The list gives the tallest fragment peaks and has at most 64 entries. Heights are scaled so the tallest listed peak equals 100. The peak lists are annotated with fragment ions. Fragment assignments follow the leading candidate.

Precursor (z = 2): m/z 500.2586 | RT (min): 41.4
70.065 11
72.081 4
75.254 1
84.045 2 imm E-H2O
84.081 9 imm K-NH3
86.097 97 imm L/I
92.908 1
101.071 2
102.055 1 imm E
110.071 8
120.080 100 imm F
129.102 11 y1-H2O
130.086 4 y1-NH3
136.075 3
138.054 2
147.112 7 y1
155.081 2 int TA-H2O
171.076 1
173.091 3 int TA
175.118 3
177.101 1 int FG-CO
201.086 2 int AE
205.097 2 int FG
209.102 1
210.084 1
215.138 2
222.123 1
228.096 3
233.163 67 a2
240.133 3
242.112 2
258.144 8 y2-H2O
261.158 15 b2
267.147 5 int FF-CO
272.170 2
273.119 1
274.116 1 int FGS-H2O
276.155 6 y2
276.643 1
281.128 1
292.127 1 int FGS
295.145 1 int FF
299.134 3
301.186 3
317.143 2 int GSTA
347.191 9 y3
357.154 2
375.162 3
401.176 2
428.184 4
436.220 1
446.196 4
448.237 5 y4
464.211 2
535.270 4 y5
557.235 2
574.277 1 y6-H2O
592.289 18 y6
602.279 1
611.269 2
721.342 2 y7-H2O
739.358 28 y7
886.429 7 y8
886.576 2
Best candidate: LFFGSTAEK - 99%
Monoisotopic mass: 998.5073 Da
Share of listed intensity explained: 83%
Backbone bonds with an ion: 8 of 8
Taxon: Nitrospira moscoviensis

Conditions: Sample from Nitrospira moscoviensis. The digest was prepared with trypsin. The mass spectrometer used for acquisition was Q Exactive.